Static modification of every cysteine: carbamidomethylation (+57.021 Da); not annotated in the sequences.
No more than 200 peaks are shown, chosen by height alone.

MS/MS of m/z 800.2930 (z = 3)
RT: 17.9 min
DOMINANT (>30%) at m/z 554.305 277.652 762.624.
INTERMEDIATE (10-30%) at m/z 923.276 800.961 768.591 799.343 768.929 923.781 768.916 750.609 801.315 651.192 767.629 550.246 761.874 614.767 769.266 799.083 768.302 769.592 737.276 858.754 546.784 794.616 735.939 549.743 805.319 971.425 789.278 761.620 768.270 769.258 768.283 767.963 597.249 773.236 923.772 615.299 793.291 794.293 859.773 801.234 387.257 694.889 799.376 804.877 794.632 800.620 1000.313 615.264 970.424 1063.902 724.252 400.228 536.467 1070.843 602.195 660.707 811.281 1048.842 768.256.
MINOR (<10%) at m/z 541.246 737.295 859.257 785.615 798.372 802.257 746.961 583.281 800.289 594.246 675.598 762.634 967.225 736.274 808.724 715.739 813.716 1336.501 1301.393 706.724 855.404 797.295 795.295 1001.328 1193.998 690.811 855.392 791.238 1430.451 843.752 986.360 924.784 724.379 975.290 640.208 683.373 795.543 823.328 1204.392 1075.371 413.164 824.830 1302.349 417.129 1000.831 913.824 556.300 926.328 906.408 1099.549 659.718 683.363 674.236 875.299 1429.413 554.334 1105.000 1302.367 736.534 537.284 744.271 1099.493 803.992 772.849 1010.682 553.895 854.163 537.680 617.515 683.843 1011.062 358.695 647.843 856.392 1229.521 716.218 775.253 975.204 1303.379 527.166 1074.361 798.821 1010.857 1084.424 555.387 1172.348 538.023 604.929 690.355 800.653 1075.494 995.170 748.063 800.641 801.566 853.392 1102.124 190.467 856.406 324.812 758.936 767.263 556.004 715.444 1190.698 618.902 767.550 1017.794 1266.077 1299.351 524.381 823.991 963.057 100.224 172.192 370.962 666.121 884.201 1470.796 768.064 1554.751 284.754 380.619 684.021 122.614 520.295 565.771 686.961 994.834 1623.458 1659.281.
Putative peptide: M[Oxidation]REDY[Phospho]DS[Phospho]VEQDGDEPGPQR
Confidence: high
Modified residues: oxidation on M1, phosphorylation on Y5 and phosphorylation on S7; Formula: C89H137N27O45P2S; Calculated mass: 2397.8458 Da; Mass error: +4.7 ppm; Explained intensity: 32%; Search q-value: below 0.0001; Protein: RNA-binding protein 8A (RBM8A, Q9Y5S9)
Annotated peaks: 277.652: y5++, 400.228: y3, 537.284: y5-NH3, 537.680: b8-H3PO4++, 549.743: y10++, 550.246: y10++ 13C, 554.305: y5, 602.195: b9-H3PO4++, 651.192: b9++, 767.629: p-H3PO4+++, 767.963: p-H3PO4+++ 13C, 773.236: b5-H2O, 791.238: b5, 794.293: p-H2O+++, 794.616: p-NH3+++, 794.632: p-H2O+++ 13C, 798.372: y7, 800.289: p+++, 800.620: p+++ 13C, 800.961: p+++ 13C2, 855.392: y8, 856.392: y8 13C, 858.754: b13++, 859.257: b13++ 13C, 923.276: b14++, 923.772: b14++ 13C, 923.781: b14++ 13C, 926.328: y15++, 970.424: y9, 975.290: b7-H3PO4, 1000.313: b16++, 1048.842: b17++, 1063.902: b18-H3PO4++, 1074.361: b8-H3PO4, 1172.348: b8, 1301.393: b9, 1429.413: b10

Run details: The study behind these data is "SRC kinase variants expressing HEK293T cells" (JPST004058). The origin of the sample is Homo sapiens. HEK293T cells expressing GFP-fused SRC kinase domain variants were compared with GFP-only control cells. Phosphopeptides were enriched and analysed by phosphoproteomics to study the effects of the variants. Recorded for this sample: strain: HEK293T; material: cell lysate; extract: TiO2 phosphopeptide enrichment. Cleaved with trypsin.